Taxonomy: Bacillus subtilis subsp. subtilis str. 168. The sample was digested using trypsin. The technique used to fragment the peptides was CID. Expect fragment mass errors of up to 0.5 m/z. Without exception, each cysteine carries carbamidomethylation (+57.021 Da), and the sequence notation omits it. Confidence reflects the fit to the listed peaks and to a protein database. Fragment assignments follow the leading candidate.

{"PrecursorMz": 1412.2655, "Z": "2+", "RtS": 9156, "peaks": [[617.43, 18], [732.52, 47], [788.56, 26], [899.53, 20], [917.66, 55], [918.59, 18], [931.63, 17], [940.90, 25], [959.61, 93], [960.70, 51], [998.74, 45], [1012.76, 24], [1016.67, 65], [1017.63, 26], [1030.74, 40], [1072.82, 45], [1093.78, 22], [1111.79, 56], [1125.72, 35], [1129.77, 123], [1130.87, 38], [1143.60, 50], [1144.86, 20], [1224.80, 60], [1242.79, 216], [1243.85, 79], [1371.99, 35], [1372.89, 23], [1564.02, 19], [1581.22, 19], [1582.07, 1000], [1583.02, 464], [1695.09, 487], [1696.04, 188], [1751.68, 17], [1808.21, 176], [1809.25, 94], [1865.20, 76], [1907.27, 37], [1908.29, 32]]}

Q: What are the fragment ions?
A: 617.43 -> y5, 732.52 -> y6, 788.56 -> b9, 899.53 -> b10-H2O, 917.66 -> b10, 918.59 -> b10 M+1, 959.61 -> y8, 960.70 -> y8 M+1, 998.74 -> b11-H2O, 1016.67 -> b11, 1017.63 -> b11 M+1, 1072.82 -> y9, 1111.79 -> b12-H2O, 1129.77 -> b12, 1130.87 -> b12 M+1, 1242.79 -> y11 or b13, 1371.99 -> y12, 1372.89 -> y12 M+1, 1582.07 -> y14 or b16, 1695.09 -> y15, 1696.04 -> y15 M+1, 1808.21 -> y16, 1809.25 -> y16 M+1, 1865.20 -> b19, 1907.27 -> y17, 1908.29 -> y17 M+1

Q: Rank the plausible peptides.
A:
1) AMTAVVSGAEVILPLEGLINIDEEIAR - firm, 99%

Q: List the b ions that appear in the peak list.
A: b9, b10, b11, b12 and b19.

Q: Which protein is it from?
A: Valine--tRNA ligase (valS, Q05873), residues 795 to 821.

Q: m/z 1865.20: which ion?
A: m/z 1865.20 is labelled b19, which refers to the first 19 residues (AMTAVVSGAEVILPLEGLI), charge 1+.

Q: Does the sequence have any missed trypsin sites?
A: Count: 0.